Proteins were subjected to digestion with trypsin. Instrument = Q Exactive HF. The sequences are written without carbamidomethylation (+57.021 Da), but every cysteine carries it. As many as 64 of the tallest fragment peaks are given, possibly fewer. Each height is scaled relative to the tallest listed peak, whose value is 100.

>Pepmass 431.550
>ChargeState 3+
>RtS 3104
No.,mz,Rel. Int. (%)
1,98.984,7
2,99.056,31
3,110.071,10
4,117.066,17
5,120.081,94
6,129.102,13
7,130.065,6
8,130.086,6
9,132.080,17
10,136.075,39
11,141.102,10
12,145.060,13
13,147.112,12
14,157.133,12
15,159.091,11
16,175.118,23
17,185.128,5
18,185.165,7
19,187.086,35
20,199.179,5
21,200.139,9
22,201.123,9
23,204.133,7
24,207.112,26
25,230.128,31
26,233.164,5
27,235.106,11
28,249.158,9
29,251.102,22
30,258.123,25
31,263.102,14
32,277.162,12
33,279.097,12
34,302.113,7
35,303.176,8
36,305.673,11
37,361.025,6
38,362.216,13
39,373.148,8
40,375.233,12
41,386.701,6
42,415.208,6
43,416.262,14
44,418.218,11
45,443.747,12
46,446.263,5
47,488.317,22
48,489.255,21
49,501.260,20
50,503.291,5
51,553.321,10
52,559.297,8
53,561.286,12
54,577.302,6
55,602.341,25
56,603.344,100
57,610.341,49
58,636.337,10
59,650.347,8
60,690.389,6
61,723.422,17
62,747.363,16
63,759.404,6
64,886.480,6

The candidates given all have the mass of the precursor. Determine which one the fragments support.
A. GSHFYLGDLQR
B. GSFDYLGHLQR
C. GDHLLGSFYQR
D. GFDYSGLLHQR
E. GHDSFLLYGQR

B, namely GSFDYLGHLQR. Compare the matched b and y ions: 4 for A, 13 for B, 2 for C, 6 for D and 3 for E.

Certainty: 99%
Labelled peaks:
imm(H): 110.071
a2: 117.066
imm(F): 120.081
imm(Y): 136.075
b2: 145.060
y1: 175.118
y4++: 277.162
y2: 303.176
y5++: 305.673
y6++: 362.216
y3: 416.262
y7++: 443.747
y8++: 501.260
y4: 553.321
y5: 610.341
y6: 723.422
y7: 886.480
Another precursor seems to contribute: IHPQTIIAGWR [z=3] - y3 418.218, y4 489.255, y5 602.341, b6 690.389